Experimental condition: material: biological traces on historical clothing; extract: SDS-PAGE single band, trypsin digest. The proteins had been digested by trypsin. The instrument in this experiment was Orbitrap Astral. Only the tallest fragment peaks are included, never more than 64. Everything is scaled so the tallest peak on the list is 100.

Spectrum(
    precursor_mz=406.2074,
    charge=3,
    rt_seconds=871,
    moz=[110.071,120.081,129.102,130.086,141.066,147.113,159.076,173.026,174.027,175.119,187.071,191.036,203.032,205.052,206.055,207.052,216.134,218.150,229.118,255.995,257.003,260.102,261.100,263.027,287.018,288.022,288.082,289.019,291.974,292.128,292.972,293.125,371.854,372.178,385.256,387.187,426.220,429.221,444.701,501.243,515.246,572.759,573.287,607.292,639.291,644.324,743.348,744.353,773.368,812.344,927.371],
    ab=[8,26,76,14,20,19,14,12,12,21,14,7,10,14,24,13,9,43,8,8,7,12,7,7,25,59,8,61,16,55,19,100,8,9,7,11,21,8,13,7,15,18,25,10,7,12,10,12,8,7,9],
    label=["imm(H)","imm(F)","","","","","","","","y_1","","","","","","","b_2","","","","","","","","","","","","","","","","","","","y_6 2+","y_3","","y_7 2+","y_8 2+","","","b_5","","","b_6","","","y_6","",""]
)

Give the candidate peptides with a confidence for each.
SKLDEAFNHR
Confidence: firm

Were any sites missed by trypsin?
1, on the C-terminal side of K2.

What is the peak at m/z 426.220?
The peak at m/z 426.220 belongs to y_3, i.e. the last 3 residues (NHR), charge 1+.

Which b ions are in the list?
b2, b5 and b6.

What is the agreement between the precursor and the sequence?
Since the calculated m/z is 406.2072, the error works out to +0.6 ppm.